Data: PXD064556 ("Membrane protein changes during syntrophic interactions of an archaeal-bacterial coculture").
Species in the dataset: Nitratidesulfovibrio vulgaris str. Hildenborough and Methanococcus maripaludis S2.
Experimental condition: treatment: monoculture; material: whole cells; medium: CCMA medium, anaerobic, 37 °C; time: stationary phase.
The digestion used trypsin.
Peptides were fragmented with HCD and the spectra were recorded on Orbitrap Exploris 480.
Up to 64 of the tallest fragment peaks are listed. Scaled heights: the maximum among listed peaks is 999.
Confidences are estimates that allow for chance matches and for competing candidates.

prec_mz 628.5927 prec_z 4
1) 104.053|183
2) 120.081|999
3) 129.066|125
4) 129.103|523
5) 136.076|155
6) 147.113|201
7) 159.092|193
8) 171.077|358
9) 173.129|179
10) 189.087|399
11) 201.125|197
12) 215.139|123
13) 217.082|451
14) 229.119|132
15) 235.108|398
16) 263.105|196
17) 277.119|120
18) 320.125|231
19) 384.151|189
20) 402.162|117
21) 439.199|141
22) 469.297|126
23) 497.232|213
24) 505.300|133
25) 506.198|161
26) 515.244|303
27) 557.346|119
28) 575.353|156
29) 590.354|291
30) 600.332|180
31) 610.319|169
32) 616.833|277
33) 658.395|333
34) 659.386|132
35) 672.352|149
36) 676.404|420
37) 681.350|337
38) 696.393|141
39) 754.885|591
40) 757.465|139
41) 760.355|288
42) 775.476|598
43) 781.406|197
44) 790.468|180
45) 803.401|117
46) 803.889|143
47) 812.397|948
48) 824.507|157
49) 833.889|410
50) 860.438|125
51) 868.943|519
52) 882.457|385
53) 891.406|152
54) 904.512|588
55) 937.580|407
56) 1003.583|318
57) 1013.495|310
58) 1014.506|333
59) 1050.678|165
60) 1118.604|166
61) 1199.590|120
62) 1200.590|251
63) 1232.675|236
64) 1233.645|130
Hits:
1. VKSFITVLDFENDVNSLSEKVK 0.99
Monoisotopic mass: 2510.3268 Da
Share of listed intensity explained: 56%
Bond coverage: 13 of 21
Protein match: Proline--tRNA ligase (proS, Q6LZD3)
Location: 390-411
Labelled peaks: y1 at 147.113, y5 at 590.354, y7 at 790.468, y8 at 904.512, y10 at 1118.604, y11^2+ at 616.833, y12^2+ at 681.350, y14^2+ at 812.397, y15^2+ at 868.943, b5 at 575.353, b6 at 676.404, b7 at 775.476, b9 at 1003.583, b13^2+ at 754.885, y1-H2O at 129.103, y12-H2O^2+ at 672.352, y14-H2O^2+ at 803.401, y14-NH3^2+ at 803.889, y15-NH3^2+ at 860.438, b5-H2O at 557.346, b6-H2O at 658.395, b6-NH3 at 659.386, b7-H2O at 757.465, TV-CO internal at 173.129, TV internal at 201.125, IT internal at 215.139, LD internal at 229.119, SF internal at 235.108, DF internal at 263.105, FE internal at 277.119, immonium F at 120.081
Further peaks fit a co-eluting peptide: TDFGDFWMTFETKEK, 3+, precursor 627.95. Ions: b2 at 217.082, y4 at 505.300, y6 at 781.406, y7 at 882.457, y8 at 1013.495